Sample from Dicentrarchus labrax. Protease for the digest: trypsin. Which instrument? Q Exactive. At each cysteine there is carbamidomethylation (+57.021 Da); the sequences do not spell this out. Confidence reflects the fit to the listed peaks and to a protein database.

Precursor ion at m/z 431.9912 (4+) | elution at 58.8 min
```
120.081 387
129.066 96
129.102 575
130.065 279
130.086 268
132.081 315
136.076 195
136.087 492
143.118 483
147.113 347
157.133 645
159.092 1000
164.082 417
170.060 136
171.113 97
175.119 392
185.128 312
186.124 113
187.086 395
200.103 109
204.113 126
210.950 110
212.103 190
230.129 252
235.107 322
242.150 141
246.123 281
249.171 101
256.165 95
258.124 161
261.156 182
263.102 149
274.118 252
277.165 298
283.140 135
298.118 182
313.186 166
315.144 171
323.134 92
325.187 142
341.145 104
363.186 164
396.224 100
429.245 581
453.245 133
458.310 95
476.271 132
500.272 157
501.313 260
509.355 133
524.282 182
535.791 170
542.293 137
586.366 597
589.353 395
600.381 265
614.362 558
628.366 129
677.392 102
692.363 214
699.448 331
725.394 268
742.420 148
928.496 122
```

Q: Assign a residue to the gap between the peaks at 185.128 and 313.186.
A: With a residue mass of 128.059, glutamine (Q) matches the gap of 128.058.

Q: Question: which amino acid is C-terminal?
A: Lysine (K)

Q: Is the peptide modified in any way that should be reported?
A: Modifications to report: none.

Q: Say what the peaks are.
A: 147.113: y1; 261.156: y2; 429.245: y4; 614.362: y6; 742.420: y7; 928.496: y8; 500.272: y9^2; 535.791: y10^2; 185.128: b2; 313.186: b3; 542.293: b6; 129.102: y1-H2O; 130.086: y1-NH3; 725.394: y7-NH3; 453.245: b5-H2O; 524.282: b6-H2O; 157.133: a2; 256.165: int(ALA); 283.140: int(PAN); 159.092: W immonium

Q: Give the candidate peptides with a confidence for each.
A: ALQASALAAWQGKPANK (confidence 99%)

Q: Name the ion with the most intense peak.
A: Identity of m/z 159.092: W immonium - the immonium ion of tryptophan.

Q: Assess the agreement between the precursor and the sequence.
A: The m/z calculates to 431.9915, so the error is -0.7 ppm.

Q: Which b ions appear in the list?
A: b2, b3 and b6.

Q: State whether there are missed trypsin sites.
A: None were missed.